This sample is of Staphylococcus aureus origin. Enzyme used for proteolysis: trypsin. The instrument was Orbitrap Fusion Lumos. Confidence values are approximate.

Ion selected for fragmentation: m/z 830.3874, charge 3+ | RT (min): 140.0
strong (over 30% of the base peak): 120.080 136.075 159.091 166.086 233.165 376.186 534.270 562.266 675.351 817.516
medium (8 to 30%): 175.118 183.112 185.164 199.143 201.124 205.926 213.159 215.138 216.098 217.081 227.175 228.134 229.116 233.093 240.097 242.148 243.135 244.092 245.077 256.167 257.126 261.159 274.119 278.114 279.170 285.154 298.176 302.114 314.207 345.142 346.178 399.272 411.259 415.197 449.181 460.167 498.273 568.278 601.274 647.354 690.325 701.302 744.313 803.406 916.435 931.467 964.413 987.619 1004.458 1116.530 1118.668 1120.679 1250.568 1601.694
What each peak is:
y1 +F	166.086
y2 +I	279.170
b2 +IF	261.159
b3 +D	376.186
b4 +W	562.266
b5 +L	675.351
b6 +Q	803.406
b7 +Q	931.467
a2	233.165
a4	534.270
a5	647.354
internal-GNI	285.154
internal-TNE	345.142
internal-DWL	415.197
internal-FDW	449.181
internal-DTNE	460.167
immonium F	120.080
immonium Y	136.075
immonium W	159.091
Call: IFDWLQQQGNIDTNEMYNIF
Probability: 0.90
Calculated mass: 2488.1369 Da
Error: +1.4 ppm
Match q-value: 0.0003
Protein: Phosphoribosylformylglycinamidine cyclo-ligase (purM, P67721)
Protein positions: 275-294
Species: Staphylococcus aureus
Specificity: one end was not made by the enzyme